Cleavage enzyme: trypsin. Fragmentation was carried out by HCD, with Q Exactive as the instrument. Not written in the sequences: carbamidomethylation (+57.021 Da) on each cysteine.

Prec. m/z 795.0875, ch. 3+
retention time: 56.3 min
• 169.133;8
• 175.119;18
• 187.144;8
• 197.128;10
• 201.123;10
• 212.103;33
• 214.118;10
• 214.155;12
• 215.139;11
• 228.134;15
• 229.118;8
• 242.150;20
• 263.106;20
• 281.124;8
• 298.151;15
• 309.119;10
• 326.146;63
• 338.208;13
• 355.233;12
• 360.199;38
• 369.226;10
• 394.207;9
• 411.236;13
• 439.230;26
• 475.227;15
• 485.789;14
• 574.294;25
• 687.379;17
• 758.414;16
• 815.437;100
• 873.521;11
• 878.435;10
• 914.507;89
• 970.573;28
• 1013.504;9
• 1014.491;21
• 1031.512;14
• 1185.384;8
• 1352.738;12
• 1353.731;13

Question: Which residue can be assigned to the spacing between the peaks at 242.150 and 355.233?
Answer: Peak-to-peak difference 113.083; matches leucine or isoleucine (L/I), residue mass 113.084.

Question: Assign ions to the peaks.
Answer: 815.437 (y8+); 914.507 (y9+); 326.146 (int. PNN); 360.199 (y3+); 212.103 (int. PN); 439.230 (int. PNNI); 574.294 (y5+); 1014.491 (b9-NH3+); 242.150 (b2+); 175.119 (y1+); 687.379 (y6+); 758.414 (y7+); 228.134 (int. NI); 475.227 (y4+); 1031.512 (b9+); 1353.731 (y13+ iso1); 338.208 (b3-NH3+); 214.155 (a2+); 355.233 (b3+); 1352.738 (y13+); 214.118 (int. NV); 197.128 (int. VP); 1013.504 (b9-H2O+); 169.133 (int. VP-CO)

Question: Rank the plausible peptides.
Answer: {"QLLANYDNVPNNIVGAIVDANR": "99%"}

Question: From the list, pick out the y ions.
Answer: y1, y3, y4, y5, y6, y7, y8, y9 and y13.

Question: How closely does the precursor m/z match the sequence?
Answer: Error +4.8 ppm vs. calculated m/z 795.0837.

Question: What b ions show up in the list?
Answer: b2, b3 and b9.

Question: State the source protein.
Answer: UDP-glucose 6-dehydrogenase (ROSINTL182_05747, C7G780), residues 299 to 320 (shared; other genes: 1).